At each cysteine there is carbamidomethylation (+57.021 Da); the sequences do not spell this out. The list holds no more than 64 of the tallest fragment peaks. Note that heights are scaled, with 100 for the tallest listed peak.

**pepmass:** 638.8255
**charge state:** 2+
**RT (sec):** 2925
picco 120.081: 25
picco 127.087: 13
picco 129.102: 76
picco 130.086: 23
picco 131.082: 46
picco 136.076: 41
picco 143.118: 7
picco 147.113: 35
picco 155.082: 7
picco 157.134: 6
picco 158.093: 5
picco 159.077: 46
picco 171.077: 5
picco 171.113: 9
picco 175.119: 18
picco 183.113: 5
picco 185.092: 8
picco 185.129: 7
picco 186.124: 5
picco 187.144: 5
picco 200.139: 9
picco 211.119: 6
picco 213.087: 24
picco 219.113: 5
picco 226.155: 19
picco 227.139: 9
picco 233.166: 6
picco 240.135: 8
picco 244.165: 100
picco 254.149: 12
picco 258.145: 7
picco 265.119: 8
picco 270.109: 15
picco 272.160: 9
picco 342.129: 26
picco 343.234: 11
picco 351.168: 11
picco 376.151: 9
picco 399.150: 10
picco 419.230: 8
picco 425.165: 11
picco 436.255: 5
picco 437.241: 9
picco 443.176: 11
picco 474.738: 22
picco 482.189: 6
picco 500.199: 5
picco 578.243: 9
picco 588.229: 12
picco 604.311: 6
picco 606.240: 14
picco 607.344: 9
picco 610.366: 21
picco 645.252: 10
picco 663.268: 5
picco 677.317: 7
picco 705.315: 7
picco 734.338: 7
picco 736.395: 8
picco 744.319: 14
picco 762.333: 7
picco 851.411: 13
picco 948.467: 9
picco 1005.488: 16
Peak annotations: 147.11 is y1 +K, 244.17 is y2 +P, 343.23 is y3 +V, 607.34 is y5 +TY, 736.40 is y6 +E, 851.41 is y7 +D, 948.47 is y8 +P, 474.74 is y8(2+), 1005.49 is y9 +G, 159.08 is b2 +SA, 272.16 is b3 +L, 129.10 is y1-18, 130.09 is y1-17, 226.16 is y2-18, 227.14 is y2-17, 254.15 is b3-18, 131.08 is a2, 127.09 is internal GP-28, 143.12 is internal LG-28, 155.08 is internal GP, 157.13 is internal AL-28, 171.11 is internal LG, 185.09 is internal PD-28, 185.13 is internal AL, 213.09 is internal PD, 265.12 is internal TY, 270.11 is internal GPD, 342.13 is internal PDE, 399.15 is internal GPDE, 443.18 is internal PDET, 606.24 is internal PDETY, 136.08 is Y immonium
Sequence: SALGPDETYVPK, almost certain, 99%
Chemical formula: C57H89N13O20; Precursor mass error: +1.4 ppm; Share of listed intensity explained: 71%; Cleavages seen: 9 of 11; Termini: one end was not made by the enzyme; Order not shown by the fragments: S1-A2, T8-Y9

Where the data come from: The peptides result from digestion with trypsin. Run on Q Exactive.